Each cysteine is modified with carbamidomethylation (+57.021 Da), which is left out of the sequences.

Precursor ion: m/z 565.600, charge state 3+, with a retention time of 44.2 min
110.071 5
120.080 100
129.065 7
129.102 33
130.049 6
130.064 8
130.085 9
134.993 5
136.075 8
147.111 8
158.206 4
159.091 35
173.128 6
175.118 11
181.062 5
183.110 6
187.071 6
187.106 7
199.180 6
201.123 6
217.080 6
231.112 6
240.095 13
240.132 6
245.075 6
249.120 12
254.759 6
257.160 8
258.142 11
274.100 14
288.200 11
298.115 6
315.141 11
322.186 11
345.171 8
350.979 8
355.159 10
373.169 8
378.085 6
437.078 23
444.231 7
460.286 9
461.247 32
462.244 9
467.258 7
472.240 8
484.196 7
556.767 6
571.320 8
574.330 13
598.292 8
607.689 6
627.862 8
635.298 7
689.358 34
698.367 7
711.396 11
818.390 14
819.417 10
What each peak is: 147.111 [y1]; 461.247 [y3]; 574.330 [y4]; 689.358 [y5]; 818.390 [y6]; 187.106 [b2]; 373.169 [b4]; 472.240 [b5]; 129.102 [y1-H2O]; 130.085 [y1-NH3]; 257.160 [y2-H2O]; 258.142 [y2-NH3]; 355.159 [b4-H2O]; 345.171 [a4]; 187.071 [int(EG)]; 217.080 [int(SE)]; 245.075 [int(ED)]; 274.100 [int(SEG)]; 315.141 [int(WQ)]; 120.080 [imm F]; 159.091 [imm W]
Top candidate: VSEGVEQFEDIWQK via the M+1 peak
Probability: 75%
Next best: VSEGVEQ(+0.98)FEDIWQK (15%)
A deamidated peptide is hard to tell from a heavier isotope of the unmodified one.
Source protein: CCR4-NOT transcription complex subunit 3 (CNOT3, O75175)
Location: 18-31

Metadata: The biological material was derived from Homo sapiens. The digest was prepared with trypsin. Note that fragmentation was by HCD.